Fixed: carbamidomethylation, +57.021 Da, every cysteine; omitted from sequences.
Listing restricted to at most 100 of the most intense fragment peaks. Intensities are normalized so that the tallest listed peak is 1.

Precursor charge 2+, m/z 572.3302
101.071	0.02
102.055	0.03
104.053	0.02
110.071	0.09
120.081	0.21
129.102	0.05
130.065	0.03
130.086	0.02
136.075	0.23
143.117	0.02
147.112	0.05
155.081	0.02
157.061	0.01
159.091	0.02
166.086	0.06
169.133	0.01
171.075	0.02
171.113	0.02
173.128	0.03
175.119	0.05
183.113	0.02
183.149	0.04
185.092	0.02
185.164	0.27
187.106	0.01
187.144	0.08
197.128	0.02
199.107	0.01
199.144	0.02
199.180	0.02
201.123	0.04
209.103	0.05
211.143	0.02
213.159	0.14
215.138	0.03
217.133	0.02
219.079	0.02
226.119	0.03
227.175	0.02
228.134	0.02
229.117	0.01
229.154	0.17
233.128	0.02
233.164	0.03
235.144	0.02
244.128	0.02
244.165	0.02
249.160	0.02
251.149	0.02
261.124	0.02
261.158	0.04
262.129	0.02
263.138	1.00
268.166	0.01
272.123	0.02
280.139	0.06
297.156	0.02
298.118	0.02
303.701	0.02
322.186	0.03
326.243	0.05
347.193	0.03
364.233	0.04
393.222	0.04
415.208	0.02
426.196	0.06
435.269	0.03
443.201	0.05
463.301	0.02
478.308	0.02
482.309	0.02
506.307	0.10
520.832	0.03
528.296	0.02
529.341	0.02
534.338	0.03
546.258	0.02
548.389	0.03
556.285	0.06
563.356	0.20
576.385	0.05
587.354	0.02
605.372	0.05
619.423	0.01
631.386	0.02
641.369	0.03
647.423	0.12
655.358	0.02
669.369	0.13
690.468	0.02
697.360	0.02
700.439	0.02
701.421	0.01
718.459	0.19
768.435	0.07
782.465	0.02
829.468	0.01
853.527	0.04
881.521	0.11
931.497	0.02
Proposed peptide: IVLLHAAYPF, 99%
Mods: none | Chemical formula: C58H86N12O12 | Calculated monoisotopic mass: 1142.6488 Da | Bonds covered: 7 of 9 | Specificity: one end was not made by the enzyme | Order not shown by the fragments: I1-V2, L4-H5
Ion assignments: 166.086 [y1 +F], 263.138 [y2 +P], 931.497 [y8], 213.159 [b2 +IV], 326.243 [b3 +L], 576.385 [b5 +LH], 647.423 [b6 +A], 718.459 [b7 +A], 881.521 [b8 +Y], 185.164 [a2], 548.389 [a5], 619.423 [a6], 690.468 [a7], 853.527 [a8], 199.180 [internal LL-CO], 209.103 [internal HA], 227.175 [internal LL], 233.128 [internal YP-CO], 251.149 [internal LH], 261.124 [internal YP], 280.139 [internal HAA], 322.186 [internal LHA], 364.233 [internal LLH], 393.222 [internal LHAA], 435.269 [internal LLHA], 443.201 [internal HAAY], 463.301 [internal VLLH], 110.071 [immonium H], 120.081 [immonium F], 136.075 [immonium Y]

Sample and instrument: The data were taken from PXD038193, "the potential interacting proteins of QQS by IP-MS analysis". The sample analysed here came from Arabidopsis thaliana. Sample conditions: material: anthers; time: flower stage 12-15; genotype: QQS overexpression (35S:QQS-Flag); extract: anti-FLAG immunoprecipitation. Proteolysis: trypsin. The mass spectrometer used was LTQ, with HCD as the fragmentation method.